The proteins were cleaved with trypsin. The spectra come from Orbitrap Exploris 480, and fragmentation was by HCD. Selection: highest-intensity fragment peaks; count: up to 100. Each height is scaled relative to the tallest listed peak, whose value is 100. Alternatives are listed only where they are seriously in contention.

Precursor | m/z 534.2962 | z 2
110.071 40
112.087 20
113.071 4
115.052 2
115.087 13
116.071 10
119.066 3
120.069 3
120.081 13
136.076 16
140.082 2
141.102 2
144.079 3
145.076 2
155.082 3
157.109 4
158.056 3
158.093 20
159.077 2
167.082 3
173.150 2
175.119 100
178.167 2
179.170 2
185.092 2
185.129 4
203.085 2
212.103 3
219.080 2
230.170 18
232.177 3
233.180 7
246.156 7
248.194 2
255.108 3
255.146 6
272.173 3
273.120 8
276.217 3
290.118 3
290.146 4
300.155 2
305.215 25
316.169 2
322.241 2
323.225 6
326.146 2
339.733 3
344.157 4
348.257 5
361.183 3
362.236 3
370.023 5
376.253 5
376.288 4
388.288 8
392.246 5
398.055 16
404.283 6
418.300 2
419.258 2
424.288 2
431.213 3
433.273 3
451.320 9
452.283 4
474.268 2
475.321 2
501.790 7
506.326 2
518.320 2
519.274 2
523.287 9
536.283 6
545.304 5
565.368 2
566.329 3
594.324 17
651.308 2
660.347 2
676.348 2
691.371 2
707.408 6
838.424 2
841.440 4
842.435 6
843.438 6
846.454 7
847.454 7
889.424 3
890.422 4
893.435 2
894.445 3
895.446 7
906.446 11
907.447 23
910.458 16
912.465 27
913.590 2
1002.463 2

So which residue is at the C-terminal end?
Arginine (R)

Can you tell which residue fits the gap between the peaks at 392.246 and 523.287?
The separation is 131.041, consistent with methionine (M) at residue mass 131.040.

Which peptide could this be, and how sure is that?
(+304.21)-SMALADR (99%)

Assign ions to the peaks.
{"R-NH3 immonium": 112.087, "y1-H2O": 157.109, "y1-NH3": 158.093, "y1": 175.119, "y2-NH3": 273.120, "y2": 290.146, "internal LAD": 300.155, "tag ion": 305.215, "internal MAL": 316.169, "y3-NH3": 344.157, "y3": 361.183, "b1": 392.246, "y4": 474.268, "b2": 523.287, "y5": 545.304, "a3": 566.329, "b3": 594.324, "y6": 676.348, "b4": 707.408}

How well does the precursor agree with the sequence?
m/z (calc) = 534.2956; error = +1.2 ppm.

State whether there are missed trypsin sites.
Count: 0.

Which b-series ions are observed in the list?
b1, b2, b3 and b4.

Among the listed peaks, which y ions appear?
y1, y2, y3, y4, y5 and y6.